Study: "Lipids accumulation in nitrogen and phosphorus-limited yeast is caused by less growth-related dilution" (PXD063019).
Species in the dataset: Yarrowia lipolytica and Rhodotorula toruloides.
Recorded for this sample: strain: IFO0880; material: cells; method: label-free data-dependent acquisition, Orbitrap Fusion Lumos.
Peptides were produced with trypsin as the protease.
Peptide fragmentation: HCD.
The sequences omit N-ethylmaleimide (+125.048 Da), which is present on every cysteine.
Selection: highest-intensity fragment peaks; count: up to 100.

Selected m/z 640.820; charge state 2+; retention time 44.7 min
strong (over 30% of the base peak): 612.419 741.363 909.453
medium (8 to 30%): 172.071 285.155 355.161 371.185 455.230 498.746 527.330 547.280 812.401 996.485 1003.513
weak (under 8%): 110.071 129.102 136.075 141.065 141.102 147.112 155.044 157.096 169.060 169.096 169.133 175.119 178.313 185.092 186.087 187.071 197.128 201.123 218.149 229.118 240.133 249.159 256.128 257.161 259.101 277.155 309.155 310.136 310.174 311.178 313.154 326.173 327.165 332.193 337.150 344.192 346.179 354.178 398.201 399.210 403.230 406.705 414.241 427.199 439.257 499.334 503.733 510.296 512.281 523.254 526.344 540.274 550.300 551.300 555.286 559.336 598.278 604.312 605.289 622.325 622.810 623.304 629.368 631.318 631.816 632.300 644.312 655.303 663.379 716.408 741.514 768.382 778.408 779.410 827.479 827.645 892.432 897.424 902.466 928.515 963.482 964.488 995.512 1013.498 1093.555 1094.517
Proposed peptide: GNLSPAPGSTHSR
Match confidence: very strong, 99%
Next best: none in contention
Calculated monoisotopic mass: 1279.6269 Da; Matched intensity: 55%; Cleavages seen: 8 of 12; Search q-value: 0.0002; Termini: one end was not made by the enzyme; Stretches of unproven order: G1-N2, G8-T10, H11-S12
Ion assignments:
110.071  immonium H
141.102  internal-PA-CO
155.044  b_2-NH3
157.096  internal-SP-CO
169.096  internal-PA
172.071  b_2
175.119  y_1
185.092  internal-SP
201.123  internal-LS
256.128  internal-SPA
257.161  a_3
285.155  b_3
354.178  b_4-H2O
355.161  b_4-NH3
371.185  y_7^2+
399.210  y_3
406.705  y_8^2+
455.230  y_9^2+
498.746  y_10^2+
512.281  a_6
523.254  b_6-NH3
540.274  b_6
555.286  y_11^2+
631.816  precursor-H2O^2+
644.312  y_6
741.363  y_7
812.401  y_8
892.432  y_9-NH3
909.453  y_9
996.485  y_10